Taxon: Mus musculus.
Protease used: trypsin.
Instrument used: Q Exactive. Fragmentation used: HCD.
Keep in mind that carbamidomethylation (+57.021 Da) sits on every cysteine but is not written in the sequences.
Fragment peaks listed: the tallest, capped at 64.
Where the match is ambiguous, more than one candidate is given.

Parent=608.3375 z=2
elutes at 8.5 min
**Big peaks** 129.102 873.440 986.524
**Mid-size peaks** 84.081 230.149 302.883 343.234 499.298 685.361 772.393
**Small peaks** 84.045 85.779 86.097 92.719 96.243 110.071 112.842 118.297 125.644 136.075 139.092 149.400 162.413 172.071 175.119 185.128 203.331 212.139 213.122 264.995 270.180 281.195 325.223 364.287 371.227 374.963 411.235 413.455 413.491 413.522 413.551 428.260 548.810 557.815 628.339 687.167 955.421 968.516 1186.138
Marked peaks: 175.119 [y1 +R]; 428.260 [y4 +PGV]; 499.298 [y5 +A]; 628.339 [y6 +E]; 685.361 [y7 +G]; 772.393 [y8 +S]; 873.440 [y9 +T]; 986.524 [y10 +L]; 557.815 [y11(2+) +K]; 230.149 [b2 +TK]; 343.234 [b3 +L]; 411.235 [y4-NH3]; 968.516 [y10-H2O]; 548.810 [y11-H2O(2+)]; 212.139 [b2-H2O]; 213.122 [b2-NH3]; 325.223 [b3-H2O]; 84.045 [imm E-H2O]; 84.081 [imm K-NH3]; 86.097 [imm L/I]
Potential peptides:
1. TKLTSGEAPGVR, almost certain
Modifications: none
Elemental formula: C51H90N16O18
Error: -1.2 ppm
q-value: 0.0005
Protein's organism: Mus musculus
Order taken from the database: P9-V11